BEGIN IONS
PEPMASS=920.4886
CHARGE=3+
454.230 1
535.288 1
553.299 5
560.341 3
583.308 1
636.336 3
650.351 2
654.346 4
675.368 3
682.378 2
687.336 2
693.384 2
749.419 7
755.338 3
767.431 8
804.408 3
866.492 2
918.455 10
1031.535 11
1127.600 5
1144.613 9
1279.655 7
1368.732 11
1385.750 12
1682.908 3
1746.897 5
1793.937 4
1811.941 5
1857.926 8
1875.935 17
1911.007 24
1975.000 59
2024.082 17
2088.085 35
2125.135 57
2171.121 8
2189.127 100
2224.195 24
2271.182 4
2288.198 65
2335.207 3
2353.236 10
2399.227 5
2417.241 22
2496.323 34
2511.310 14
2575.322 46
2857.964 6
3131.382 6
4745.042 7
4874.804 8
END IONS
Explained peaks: b5-H2O = 454.230; b6-H2O = 553.299; y5 = 560.341; b7-H2O = 654.346; y6 = 675.368; y12²⁺ = 693.384; b8-H2O = 767.431; y7 = 804.408; b9-H2O = 866.492; y8 = 918.455; y9 = 1031.535; y10-NH3 = 1127.600; y10 = 1144.613; y23-NH3²⁺ = 1279.655; y12-NH3 = 1368.732; y12 = 1385.750; y15 = 1746.897; y16-CH4SO = 1811.941; y16-H2O = 1857.926; y16 = 1875.935; y17-CH4SO = 1911.007; y17 = 1975.000; y18-CH4SO = 2024.082; y18 = 2088.085; y19-CH4SO = 2125.135; y19-H2O = 2171.121; y19 = 2189.127; y20-CH4SO = 2224.195; y20-NH3 = 2271.182; y20 = 2288.198; y21-CH4SO = 2353.236; y21-H2O = 2399.227; y21 = 2417.241; y23-CH4SO = 2511.310; y23 = 2575.322
Proposed peptide: ALGTEVTIVEM[+15.9949]VDQILLNEDKDVAK
Confidence in the match: secure, 99%
Also possible: none
Modifications: oxidation on M11 | Calculated mass: 2758.4310 Da | Mass error: +4.7 ppm | Matched intensity: 87% | From protein: Dihydrolipoyl dehydrogenase (CD630_07230, Q189R5) | Residues: 191-215

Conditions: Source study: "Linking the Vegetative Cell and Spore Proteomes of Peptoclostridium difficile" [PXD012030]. This one is from Clostridioides difficile 630. Sample details: strain: 630; method: 15N metabolic labelling; ZIC-HILIC fractionation; nanoLC FT-ICR MS/MS. The protease used was trypsin.